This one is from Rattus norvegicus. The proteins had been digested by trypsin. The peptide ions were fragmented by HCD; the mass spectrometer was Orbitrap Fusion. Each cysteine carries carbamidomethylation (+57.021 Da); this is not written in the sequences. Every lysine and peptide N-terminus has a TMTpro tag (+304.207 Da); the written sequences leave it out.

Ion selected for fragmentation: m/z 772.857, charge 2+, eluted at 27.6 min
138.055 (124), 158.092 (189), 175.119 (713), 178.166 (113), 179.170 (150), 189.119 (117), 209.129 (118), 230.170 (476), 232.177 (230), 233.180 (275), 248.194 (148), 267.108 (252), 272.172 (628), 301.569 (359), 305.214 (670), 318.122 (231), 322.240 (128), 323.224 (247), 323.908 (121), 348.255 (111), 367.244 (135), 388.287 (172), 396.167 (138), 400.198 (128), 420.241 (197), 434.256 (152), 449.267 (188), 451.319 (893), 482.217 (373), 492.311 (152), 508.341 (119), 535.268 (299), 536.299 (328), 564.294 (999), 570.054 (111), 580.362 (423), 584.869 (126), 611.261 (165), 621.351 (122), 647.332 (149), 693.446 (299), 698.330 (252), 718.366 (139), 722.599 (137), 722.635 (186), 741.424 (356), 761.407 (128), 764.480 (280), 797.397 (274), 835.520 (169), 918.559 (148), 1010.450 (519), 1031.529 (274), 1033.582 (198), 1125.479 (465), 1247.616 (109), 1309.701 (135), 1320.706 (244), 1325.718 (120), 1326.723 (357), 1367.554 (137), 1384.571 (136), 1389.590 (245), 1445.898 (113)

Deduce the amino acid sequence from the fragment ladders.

Taking the precursor at m/z 772.857 with its charge of 2+, we get a neutral mass of 1543.699 Da.

The y ladder begins at 19.018 (water plus a proton) and is read from the C-terminus:
y1 175.119: +156.101 = R
y3 482.217: +307.098 = maybe C(+57.02) + F; order not shown
y4 611.261: +129.044 = E
y? 1010.450: +399.189 = residues left unassigned
y? 1125.479: +115.029 = D
Gap between the last y ion and the whole peptide (MH+): 419.23 = D with the terminal +304.21

Reading the b ions from the N-terminus, with a proton (1.007) as the start:
b1 420.241: +419.234 = D with the terminal +304.21
b2 535.268: +115.027 = D
b3 698.330: +163.062 = Y
b4 797.397: +99.067 = V

The complement of y 611.261 lies 137.06 from b 797.397: H

The steps fix DDYVHE[307.098 Da]R, where a mass stands for residues that they leave open.

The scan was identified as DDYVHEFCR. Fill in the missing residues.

307.098 Da is FC[Carbamidomethyl], whose residues add up to 307.099.
Total: 1543.705 Da calculated, 1543.699 Da from the precursor.

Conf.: secure
Peak labels:
y1-NH3: 158.092
y1: 175.119
intact tag: 305.214
y2-NH3: 318.122
internal YVH: 400.198
b1: 420.241
y3: 482.217
b2: 535.268
y4: 611.261
b3: 698.330
b4: 797.397
y7: 1010.450
y8: 1125.479